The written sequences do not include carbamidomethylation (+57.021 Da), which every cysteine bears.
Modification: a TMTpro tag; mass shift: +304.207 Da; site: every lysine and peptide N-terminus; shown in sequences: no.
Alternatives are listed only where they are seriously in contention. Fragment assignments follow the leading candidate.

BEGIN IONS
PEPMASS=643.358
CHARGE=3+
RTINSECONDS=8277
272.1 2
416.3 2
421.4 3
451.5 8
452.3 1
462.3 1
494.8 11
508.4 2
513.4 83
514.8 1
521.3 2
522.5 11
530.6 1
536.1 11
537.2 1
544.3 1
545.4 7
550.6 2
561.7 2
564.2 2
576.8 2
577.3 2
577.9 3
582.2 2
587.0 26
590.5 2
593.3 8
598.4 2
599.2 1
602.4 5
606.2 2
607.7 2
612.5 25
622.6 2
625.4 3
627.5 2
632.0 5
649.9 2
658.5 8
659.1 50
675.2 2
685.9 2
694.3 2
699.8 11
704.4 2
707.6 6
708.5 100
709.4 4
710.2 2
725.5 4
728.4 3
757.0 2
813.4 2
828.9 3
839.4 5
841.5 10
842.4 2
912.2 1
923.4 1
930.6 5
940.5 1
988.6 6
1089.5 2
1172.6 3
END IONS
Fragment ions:
  416.3 y4
  513.4 y5 +P
  612.5 y6 +V
  725.5 y7 +L
  839.4 y8 +N
  728.4 b3 +FEF
  841.5 b4 +I
  988.6 b5 +F
  494.8 b5²⁺
  602.4 b7²⁺ +TN
  659.1 b8²⁺ +L
  708.5 b9²⁺ +V
  757.0 b10²⁺ +P
  593.3 b7-H2O²⁺
  699.8 b9-H2O²⁺
  842.4 b4 iso1
Candidates:
#1 FEFIFTNLVPGSPR: 99%
PTMs: only the fixed ones | Chemical formula: C86[13C]7H139N19[15N]2O23 | Explained intensity: 67% | Backbone bonds with an ion: 8 of 13 | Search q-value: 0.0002 | Protein match: BBSome complex member BBS5 (Bbs5, Q9CZQ9) | Species: Mus musculus | Residues the ladder does not order: F1-F3, G11-R14

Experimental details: Species: Mus musculus. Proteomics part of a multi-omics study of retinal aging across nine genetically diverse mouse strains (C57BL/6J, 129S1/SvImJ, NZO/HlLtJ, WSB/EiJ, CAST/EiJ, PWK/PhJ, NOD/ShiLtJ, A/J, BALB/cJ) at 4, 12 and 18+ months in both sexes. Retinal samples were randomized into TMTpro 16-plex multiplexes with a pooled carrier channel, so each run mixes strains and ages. Conditions of this sample: material: retina; mixed conditions: nine mouse strains at 4, 12 and 18 months, both sexes, plus pooled carrier channel. Enzyme: trypsin. MS2 spectra: CID, acquired on Orbitrap Eclipse. The fragment scans are low resolution (about ±0.5 m/z).